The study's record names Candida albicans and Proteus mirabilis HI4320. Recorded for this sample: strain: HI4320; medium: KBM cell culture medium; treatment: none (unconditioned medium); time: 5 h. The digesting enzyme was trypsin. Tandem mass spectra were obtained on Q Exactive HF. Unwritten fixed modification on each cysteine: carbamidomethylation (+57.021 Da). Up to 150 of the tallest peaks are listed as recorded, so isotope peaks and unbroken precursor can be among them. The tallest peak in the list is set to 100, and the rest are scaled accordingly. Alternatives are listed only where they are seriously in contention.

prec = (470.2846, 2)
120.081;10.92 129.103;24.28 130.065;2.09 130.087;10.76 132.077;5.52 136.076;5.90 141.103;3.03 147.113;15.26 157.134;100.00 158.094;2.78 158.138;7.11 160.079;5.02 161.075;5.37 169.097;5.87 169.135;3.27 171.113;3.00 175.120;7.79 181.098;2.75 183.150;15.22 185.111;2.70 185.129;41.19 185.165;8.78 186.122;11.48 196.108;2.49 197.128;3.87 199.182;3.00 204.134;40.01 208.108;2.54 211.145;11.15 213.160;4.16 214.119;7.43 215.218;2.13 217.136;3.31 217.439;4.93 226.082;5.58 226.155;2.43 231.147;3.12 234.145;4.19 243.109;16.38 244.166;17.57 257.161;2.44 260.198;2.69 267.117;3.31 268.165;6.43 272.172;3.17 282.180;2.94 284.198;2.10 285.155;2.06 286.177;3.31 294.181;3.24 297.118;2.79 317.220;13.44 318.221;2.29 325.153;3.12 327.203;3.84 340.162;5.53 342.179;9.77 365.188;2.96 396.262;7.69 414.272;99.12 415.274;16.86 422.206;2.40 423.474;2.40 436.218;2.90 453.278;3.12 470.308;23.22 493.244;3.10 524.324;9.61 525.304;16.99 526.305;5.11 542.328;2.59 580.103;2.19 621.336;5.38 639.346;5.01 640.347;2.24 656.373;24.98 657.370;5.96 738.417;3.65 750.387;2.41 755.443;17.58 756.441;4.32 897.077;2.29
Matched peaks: y1 +K (147.11), y2 +G (204.13), y3 +L (317.22), y4 +P (414.27), y5 +Q (542.33), y6 +N (656.37), y7 +V (755.44), b2 +AL (185.13), b3 +V (284.20), y1-H2O (129.10), y1-NH3 (130.09), y2-H2O (186.12), y4-H2O (396.26), y5-NH3 (525.30), y6-NH3 (639.35), y7-NH3 (738.42), a2 (157.13), internal-LG (171.11), internal-PL-CO (183.15), internal-LV-CO (185.17), internal-PL (211.15), internal-LV (213.16), internal-VN (214.12), internal-NQ (243.11), internal-PLG (268.17), internal-LVN (327.20), internal-NQP (340.16), internal-VNQ (342.18), a2 isotope (158.14), y3 isotope (318.22), y4 isotope (415.27), y5-NH3 isotope (526.31), y6-NH3 isotope (640.35), y7 isotope (756.44)
Best hit: ALVNQPLGK
Confidence: 99%
Other contenders: n/a
Molecular formula: C42H74N12O12 | Calculated monoisotopic mass: 938.5549 Da | Error: -0.3 ppm | Backbone bonds with an ion: 7 of 8 | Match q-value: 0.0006 | Protein: DNA-directed RNA polymerase subunit beta' (rpoC, B4EYU8) | Protein positions: 590-598 | Protein's organism: Proteus mirabilis